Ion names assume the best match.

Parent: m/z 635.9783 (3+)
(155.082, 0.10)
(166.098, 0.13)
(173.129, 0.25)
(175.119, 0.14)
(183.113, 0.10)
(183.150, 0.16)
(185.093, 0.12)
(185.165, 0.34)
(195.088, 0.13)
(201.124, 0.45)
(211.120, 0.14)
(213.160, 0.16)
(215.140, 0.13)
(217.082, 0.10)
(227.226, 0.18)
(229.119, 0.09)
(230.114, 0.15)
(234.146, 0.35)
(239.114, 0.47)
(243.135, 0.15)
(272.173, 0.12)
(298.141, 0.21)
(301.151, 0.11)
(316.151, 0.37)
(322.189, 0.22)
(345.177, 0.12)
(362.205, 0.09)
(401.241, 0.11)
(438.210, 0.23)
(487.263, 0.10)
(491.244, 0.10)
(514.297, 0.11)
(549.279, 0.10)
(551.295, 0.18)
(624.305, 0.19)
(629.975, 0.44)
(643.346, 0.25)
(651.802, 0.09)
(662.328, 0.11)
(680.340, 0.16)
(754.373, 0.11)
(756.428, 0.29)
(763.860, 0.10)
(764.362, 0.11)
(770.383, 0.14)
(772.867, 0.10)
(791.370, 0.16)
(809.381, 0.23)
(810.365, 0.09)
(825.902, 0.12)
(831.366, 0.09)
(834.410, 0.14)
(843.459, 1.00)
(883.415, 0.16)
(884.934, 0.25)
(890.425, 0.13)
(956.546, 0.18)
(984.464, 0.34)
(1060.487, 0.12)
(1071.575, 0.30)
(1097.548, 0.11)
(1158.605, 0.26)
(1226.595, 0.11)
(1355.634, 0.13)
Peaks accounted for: [(234.146, "y2"), (362.205, "y3"), (491.244, "y4"), (883.415, "y7"), (984.464, "y8"), (1097.548, "y9"), (549.279, "y9++"), (1226.595, "y10"), (1355.634, "y11"), (770.383, "y13++"), (834.410, "y14++"), (884.934, "y15++"), (239.114, "b2"), (438.210, "b4"), (551.295, "b5"), (680.340, "b6"), (809.381, "b7"), (651.802, "b11++"), (772.867, "b13++"), (345.177, "y3-NH3"), (825.902, "y14-NH3++"), (662.328, "b6-H2O"), (791.370, "b7-H2O"), (763.860, "b13-H2O++"), (211.120, "a2"), (629.975, "prec-H2O+++"), (301.151, "internal TQA"), (764.362, "b13-H2O++ isotope")]
Best candidate: HTQALEELTEQLEQSK + a sodium ion in place of a proton (+21.982 Da) (site open) (very likely, 90%)
Protein's organism: Danio rerio; Precursor neutral mass: 1904.913 Da

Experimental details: Source organism: Danio rerio. Enzyme: trypsin. Fragmentation = HCD.